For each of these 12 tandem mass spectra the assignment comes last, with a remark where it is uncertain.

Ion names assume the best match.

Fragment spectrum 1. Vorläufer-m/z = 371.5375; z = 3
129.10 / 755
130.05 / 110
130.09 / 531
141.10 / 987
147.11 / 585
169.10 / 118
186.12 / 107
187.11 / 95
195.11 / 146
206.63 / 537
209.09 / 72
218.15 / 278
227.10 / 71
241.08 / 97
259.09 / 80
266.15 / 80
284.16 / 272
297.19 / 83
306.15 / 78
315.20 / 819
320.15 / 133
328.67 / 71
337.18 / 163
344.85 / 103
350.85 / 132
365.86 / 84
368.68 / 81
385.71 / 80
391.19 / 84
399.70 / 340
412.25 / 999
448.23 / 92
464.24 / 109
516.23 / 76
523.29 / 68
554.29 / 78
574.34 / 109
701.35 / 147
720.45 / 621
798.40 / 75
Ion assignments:
y1-H2O: 129.10
y1-NH3: 130.09
int(PA-CO): 141.10
y1: 147.11
int(PA): 169.10
b1: 186.12
int(PP): 195.11
y4(2+): 206.63
int(EP-H2O): 209.09
y2: 218.15
int(EP): 227.10
int(EE-H2O): 241.08
int(EE): 259.09
int(PPA): 266.15
b2-NH3: 297.19
y3: 315.20
parent-NH3(3+): 365.86
b6-NH3(2+): 391.19
b6(2+): 399.70
y4: 412.25
b7(2+): 448.23
y8(2+): 464.24
int(KEEE): 516.23
y5-H2O: 523.29
b4-H2O: 554.29
b5: 701.35
b6: 798.40
Interpretation: (+57.02)-KKEEEPPAK [65%] or K(+57.02)KEEEPPAK [10%]
Same sequence; the site is what is uncertain.

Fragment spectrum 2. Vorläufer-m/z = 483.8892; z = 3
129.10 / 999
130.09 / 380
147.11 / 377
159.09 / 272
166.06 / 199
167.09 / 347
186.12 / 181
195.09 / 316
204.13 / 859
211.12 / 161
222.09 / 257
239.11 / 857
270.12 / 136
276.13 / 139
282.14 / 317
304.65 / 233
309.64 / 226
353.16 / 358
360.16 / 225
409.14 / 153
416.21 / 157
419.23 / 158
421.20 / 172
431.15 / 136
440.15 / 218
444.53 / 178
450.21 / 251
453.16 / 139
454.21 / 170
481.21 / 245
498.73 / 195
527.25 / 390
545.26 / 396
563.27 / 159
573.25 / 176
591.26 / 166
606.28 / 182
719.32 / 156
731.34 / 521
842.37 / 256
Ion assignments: no assignments
Interpretation: no peptide assigned

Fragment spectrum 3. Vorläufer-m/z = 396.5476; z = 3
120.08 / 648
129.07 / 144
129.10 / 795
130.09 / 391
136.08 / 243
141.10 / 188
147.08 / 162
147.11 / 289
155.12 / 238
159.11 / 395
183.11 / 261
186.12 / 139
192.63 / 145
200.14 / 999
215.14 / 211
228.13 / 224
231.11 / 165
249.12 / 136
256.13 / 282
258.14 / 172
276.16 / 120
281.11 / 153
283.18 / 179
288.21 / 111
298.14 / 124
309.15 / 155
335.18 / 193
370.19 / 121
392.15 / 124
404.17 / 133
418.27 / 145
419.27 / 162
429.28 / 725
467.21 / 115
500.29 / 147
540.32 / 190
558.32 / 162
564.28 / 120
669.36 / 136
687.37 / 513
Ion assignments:
y1-H2O: 129.10
y1-NH3: 130.09
y1: 147.11
a2: 200.14
y3(2+): 215.14
b2: 228.13
int(PK(+57.02)): 283.18
b3-NH3: 298.14
y5-H2O(2+): 335.18
y3: 429.28
y4-H2O: 540.32
y4: 558.32
y5-H2O: 669.36
y5: 687.37
Interpretation: NLSSVEEPK(+57.02)K [75%]

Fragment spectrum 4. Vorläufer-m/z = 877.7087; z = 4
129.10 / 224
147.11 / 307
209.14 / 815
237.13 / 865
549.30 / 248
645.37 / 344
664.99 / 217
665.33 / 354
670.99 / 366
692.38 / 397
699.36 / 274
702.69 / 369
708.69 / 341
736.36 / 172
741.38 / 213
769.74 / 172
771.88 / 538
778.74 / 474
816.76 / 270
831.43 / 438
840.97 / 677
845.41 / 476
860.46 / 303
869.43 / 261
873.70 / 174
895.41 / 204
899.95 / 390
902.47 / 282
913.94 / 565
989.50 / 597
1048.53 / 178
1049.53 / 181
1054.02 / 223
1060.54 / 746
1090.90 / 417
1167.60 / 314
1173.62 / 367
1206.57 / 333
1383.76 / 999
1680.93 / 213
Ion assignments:
y1-H2O: 129.10
y1: 147.11
a2: 209.14
b2: 237.13
y5: 645.37
b18(3+): 670.99
y13(2+): 692.38
b19(3+): 708.69
b13(2+): 736.36
b14(2+): 771.88
b21(3+): 778.74
y7: 831.43
y16(2+): 840.97
b15(2+): 845.41
y8: 902.47
b16(2+): 913.94
y9: 989.50
b19-NH3(2+): 1054.02
y10: 1060.54
y30(3+): 1090.90
b21(2+): 1167.60
y11: 1173.62
y13: 1383.76
y16: 1680.93
Interpretation: HVLEGHDRGVNWAAFHPSLPLIASAADDRQVK picked at isotope +1 [90%]
Modified residues: none
Monoisotopic mass: 3505.7967 Da
Intensity explained: 73%
Cleavages seen: 14 of 31

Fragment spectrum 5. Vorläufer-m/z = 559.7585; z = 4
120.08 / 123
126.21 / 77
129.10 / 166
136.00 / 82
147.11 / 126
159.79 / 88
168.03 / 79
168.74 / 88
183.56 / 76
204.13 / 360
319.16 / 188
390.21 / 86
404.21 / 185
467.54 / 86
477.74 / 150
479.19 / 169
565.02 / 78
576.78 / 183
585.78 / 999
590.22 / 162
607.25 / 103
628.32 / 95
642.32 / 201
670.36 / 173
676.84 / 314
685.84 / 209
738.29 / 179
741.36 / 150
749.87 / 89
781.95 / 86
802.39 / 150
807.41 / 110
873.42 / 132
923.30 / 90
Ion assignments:
F immonium: 120.08
y1-H2O: 129.10
y1: 147.11
y2: 204.13
y3: 319.16
b7(2+): 404.21
b8(2+): 477.74
y4: 479.19
b10-H2O(2+): 576.78
b10(2+): 585.78
y5-NH3: 590.22
y5: 607.25
b11(2+): 642.32
b6: 670.36
b12-H2O(2+): 676.84
b12(2+): 685.84
y6: 738.29
b13-NH3(2+): 741.36
b13(2+): 749.87
b7: 807.41
Interpretation: IAREAEHFTDLSQMQC(+57.02)N(+0.98)GK [99%]
Modified residues: carbamidomethylation on C16 and deamidation on N17
Monoisotopic mass: 2235.0049 Da
Precursor error: +0.0 ppm
Intensity explained: 77%
Cleavages seen: 12 of 18

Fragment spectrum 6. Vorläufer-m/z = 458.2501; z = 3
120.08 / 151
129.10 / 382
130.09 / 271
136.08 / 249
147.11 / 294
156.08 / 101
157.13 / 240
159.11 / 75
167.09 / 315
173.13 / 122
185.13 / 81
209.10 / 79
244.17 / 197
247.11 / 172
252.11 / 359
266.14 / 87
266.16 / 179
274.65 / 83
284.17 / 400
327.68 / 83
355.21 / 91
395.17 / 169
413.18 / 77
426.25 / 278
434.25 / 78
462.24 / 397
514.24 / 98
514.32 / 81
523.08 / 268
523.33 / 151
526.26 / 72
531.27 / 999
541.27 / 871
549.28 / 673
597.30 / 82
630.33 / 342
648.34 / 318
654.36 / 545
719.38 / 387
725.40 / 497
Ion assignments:
y1-H2O: 129.10
y1-NH3: 130.09
y1: 147.11
int(AI-CO): 157.13
a1: 167.09
int(AI): 185.13
int(AH): 209.10
b2: 252.11
b5-H2O(2+): 266.14
y2-H2O: 266.16
y2: 284.17
y6(2+): 327.68
y3: 355.21
int(DAAH): 395.17
y4: 426.25
a4: 434.25
b4: 462.24
b5-H2O: 531.27
y5: 541.27
b5: 549.28
b6-H2O: 630.33
b6: 648.34
y6: 654.36
b7: 719.38
y7: 725.40
Interpretation: (+57.02)-HGPISVAIDAAHK [40%] or H(+57.02)GPISVAIDAAHK [35%]
Same sequence; the site is what is uncertain.

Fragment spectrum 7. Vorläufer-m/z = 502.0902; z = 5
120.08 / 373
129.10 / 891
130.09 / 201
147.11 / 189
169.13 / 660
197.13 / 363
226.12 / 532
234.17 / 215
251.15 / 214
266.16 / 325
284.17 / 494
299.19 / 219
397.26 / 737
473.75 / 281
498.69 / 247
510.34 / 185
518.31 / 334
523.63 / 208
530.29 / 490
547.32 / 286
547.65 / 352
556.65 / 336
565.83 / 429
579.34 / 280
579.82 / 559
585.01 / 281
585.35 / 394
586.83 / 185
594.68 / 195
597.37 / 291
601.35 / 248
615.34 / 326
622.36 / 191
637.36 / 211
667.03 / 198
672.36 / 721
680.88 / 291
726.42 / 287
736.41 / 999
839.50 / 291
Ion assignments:
y1-H2O: 129.10
y1-NH3: 130.09
y1: 147.11
int(PV-CO): 169.13
int(PV): 197.13
int(LH): 251.15
y2-H2O: 266.16
y2: 284.17
y5(2+): 299.19
y3: 397.26
b7(2+): 473.75
parent-NH3(5+): 498.69
y4: 510.34
y9(2+): 518.31
b13(3+): 523.63
b8(2+): 530.29
b14(3+): 556.65
b9(2+): 579.82
y5: 597.37
b10(2+): 615.34
b16(3+): 637.36
b11(2+): 672.36
y6: 726.42
b12(2+): 736.41
y7: 839.50
Interpretation: (+57.02)-ADRVYRQLVANKPVLESLLHK [55%] or AD(+57.02)RVYRQLVANKPVLESLLHK [5%]
Same sequence; the site is what is uncertain.

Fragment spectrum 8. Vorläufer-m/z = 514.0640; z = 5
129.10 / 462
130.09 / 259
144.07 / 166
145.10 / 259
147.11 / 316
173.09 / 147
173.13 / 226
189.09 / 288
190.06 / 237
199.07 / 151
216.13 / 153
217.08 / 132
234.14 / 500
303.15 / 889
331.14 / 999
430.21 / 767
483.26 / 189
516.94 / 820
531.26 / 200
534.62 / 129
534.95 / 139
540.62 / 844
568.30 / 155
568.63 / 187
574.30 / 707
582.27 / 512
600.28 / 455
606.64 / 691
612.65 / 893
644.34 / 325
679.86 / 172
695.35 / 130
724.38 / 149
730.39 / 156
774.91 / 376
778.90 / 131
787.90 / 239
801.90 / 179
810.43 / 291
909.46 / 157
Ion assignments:
y1-H2O: 129.10
y1-NH3: 130.09
int(TA-CO): 145.10
y1: 147.11
int(TA): 173.09
int(TS): 189.09
a1: 190.06
int(DT-H2O): 199.07
y2-H2O: 216.13
int(DT): 217.08
y2: 234.14
a2: 303.15
b2: 331.14
b3: 430.21
y13(3+): 483.26
y14(3+): 516.94
b4: 531.26
y15(3+): 540.62
y16(3+): 574.30
b5-H2O: 600.28
y17(3+): 612.65
y12-H2O(2+): 679.86
y6-NH3: 695.35
y13(2+): 724.38
y14(2+): 774.91
y15(2+): 810.43
y17-H2O(2+): 909.46
Interpretation: (+57.02)-C(+57.02)LVTSLDTATAGHGRRTQHNVSK [40%]

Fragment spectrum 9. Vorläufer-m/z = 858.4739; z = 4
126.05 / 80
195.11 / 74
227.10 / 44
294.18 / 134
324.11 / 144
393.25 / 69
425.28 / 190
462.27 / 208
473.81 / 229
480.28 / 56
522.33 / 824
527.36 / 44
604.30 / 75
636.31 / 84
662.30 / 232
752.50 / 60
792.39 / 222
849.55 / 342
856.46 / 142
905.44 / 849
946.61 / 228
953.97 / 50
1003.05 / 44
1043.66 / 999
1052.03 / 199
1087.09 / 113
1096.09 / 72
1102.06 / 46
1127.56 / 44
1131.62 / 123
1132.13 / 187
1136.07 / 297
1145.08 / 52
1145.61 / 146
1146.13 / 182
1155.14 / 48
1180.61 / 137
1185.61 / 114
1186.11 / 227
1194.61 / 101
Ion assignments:
int(PP): 195.11
int(PE): 227.10
int(PPV): 294.18
b2: 324.11
int(PPVV): 393.25
y8(2+): 425.28
y9(2+): 473.81
int(PPVVS): 480.28
y10(2+): 522.33
y5: 527.36
b16(3+): 636.31
b5: 662.30
y7: 752.50
b13(2+): 792.39
y8: 849.55
b15-H3PO4(2+): 856.46
b15(2+): 905.44
y9: 946.61
b16(2+): 953.97
y10: 1043.66
b18(2+): 1052.03
b20-H3PO4(2+): 1096.09
b20-H2O(2+): 1136.07
b20(2+): 1145.08
b21-H2O(2+): 1185.61
b21-NH3(2+): 1186.11
b21(2+): 1194.61
Interpretation: RS(+79.97)PLQPQQQGRVQPEPPVVSVPPPPKPAIVK [90%]
Modified residues: phosphorylation on S2
Monoisotopic mass: 3429.8650 Da
Precursor error: +0.4 ppm
Intensity explained: 81%
Cleavages seen: 12 of 30

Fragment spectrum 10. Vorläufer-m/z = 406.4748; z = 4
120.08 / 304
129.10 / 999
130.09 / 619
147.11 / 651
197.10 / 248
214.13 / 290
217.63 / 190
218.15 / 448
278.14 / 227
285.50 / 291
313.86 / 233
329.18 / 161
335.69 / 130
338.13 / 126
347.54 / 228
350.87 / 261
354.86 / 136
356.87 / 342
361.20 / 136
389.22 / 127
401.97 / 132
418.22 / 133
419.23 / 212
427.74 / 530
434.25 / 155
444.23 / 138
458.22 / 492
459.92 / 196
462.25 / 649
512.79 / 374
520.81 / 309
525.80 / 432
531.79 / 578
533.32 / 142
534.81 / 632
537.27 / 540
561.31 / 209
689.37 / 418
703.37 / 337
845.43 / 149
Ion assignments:
F immonium: 120.08
y1-H2O: 129.10
y1-NH3: 130.09
y1: 147.11
b2-NH3: 197.10
b2: 214.13
y2: 218.15
y5(2+): 278.14
b7(3+): 285.50
y3: 329.18
int(PEE(-18.01)): 338.13
y9(3+): 354.86
b9(3+): 356.87
b3: 361.20
b10(3+): 389.22
parent-H2O(4+): 401.97
b7-NH3(2+): 419.23
b7(2+): 427.74
a4: 434.25
b4-H2O: 444.23
y4: 458.22
b4: 462.25
b9-H2O(2+): 525.80
y9(2+): 531.79
a5: 533.32
b9(2+): 534.81
y5-H2O: 537.27
b5: 561.31
b12(2+): 703.37
Interpretation: GRFTVHRITPEE(-18.01)AK [60%] or GRFTVHRITPE(-18.01)EAK [25%]
Same sequence; the site is what is uncertain.

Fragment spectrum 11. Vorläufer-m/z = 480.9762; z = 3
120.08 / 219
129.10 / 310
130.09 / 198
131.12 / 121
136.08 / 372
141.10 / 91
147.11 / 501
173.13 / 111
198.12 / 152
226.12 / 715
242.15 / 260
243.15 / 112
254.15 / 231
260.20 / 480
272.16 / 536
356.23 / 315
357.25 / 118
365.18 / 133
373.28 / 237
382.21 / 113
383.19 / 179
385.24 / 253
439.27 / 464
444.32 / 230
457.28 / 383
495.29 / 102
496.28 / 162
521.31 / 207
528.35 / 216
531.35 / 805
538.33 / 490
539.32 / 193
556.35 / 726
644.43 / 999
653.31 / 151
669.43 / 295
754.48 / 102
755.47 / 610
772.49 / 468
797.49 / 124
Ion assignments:
y1-H2O: 129.10
y1-NH3: 130.09
y1: 147.11
b2-NH3: 226.12
int(LQ): 242.15
b2: 243.15
int(LSA-H2O): 254.15
y2: 260.20
int(LSA): 272.16
b3: 356.23
y3: 373.28
int(LSAL): 385.24
b4-H2O: 439.27
y4: 444.32
b4: 457.28
a5: 528.35
y5: 531.35
b5-H2O: 538.33
b5-NH3: 539.32
b5: 556.35
y6: 644.43
b6: 669.43
y7-H2O: 754.48
y7-NH3: 755.47
y7: 772.49
b7: 797.49
Interpretation: (+57.02)-GKITVLQLSALLK [70%]

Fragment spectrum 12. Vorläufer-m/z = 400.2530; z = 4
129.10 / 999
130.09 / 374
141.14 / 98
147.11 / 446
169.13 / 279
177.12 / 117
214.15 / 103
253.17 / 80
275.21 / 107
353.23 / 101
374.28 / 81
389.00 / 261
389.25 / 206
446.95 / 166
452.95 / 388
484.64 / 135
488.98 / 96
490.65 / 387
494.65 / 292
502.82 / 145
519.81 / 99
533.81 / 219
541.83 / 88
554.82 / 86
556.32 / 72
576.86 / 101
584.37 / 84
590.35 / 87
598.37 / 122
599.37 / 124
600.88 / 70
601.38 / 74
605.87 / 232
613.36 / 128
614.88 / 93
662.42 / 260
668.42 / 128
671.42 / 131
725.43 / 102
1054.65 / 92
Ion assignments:
y1-H2O: 129.10
y1-NH3: 130.09
y1: 147.11
a2: 214.15
y2: 275.21
int(RPV): 353.23
y3: 374.28
y11(3+): 452.95
y12(3+): 490.65
y8(2+): 502.82
b9(2+): 556.32
y10(2+): 600.88
y10(2+) 13C: 601.38
Interpretation: (+57.02)-AIRPVYRPTIVKK [85%]
Modified residues: carbamidomethylation on the N-terminus
Monoisotopic mass: 1596.9828 Da
Precursor error: +0.1 ppm
Intensity explained: 46%
Cleavages seen: 8 of 12

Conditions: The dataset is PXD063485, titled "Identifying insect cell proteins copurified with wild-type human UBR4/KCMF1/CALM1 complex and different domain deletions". The sample was sourced from Trichoplusia ni. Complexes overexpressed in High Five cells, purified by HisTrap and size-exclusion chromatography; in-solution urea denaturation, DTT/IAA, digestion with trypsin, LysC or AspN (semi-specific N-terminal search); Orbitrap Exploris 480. The proteins were cleaved with trypsin. Instrument and fragmentation method: Orbitrap Exploris 480, HCD.